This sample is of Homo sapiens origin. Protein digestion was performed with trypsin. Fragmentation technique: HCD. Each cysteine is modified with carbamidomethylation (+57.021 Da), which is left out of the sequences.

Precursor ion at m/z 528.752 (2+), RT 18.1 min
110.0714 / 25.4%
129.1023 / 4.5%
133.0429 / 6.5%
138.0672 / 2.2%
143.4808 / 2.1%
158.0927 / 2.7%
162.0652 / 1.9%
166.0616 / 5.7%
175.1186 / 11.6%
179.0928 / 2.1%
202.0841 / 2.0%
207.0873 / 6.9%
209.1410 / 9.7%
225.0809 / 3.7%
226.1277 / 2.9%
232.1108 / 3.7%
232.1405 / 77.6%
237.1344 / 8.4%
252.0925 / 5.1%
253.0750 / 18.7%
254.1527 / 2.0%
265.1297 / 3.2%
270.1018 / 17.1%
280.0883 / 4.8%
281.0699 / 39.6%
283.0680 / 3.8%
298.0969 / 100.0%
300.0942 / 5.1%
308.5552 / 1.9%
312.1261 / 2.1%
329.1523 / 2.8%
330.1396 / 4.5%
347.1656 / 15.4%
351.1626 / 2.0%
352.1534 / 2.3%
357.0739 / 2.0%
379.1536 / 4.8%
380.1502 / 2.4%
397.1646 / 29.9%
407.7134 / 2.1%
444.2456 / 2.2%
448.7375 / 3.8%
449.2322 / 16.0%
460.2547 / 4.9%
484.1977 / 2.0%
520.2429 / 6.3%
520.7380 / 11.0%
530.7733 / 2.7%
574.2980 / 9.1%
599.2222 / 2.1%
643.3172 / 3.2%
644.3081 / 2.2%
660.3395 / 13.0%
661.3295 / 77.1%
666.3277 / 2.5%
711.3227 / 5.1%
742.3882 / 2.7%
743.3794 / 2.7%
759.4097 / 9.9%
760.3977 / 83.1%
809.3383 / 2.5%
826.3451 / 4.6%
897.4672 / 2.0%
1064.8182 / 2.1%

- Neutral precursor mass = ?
  Neutral mass = 2 × (m/z − 1.00728) = 1055.489 Da.

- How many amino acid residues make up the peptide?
  It contains 9 residues.

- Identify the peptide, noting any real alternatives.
  CHVSNLNGR (99%)

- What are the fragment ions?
  imm H 110.07, a1 133.04, y1-NH3 158.09, y1 175.12, SN internal 202.08, HV-CO internal 209.14, y2 232.14, HV internal 237.13, a2 270.10, b2-H2O 280.09, b2 298.10, y3-NH3 329.15, b3-H2O 379.15, b3 397.16, y8²⁺ 448.74, b4 484.20, precursor-NH3²⁺ 520.24, y6-NH3 643.32, y6 660.34, b6 711.32, y7-NH3 742.39, y7 759.41

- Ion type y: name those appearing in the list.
  y1, y2, y6, y7 and y8.

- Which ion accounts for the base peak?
  mz=298.0969; ion=b2; description=the first 2 residues (CH), charge 1+

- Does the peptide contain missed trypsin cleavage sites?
  No missed sites.

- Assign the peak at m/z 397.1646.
  Peak m/z 397.1646 -> b3: the first 3 residues (CHV), charge 1+.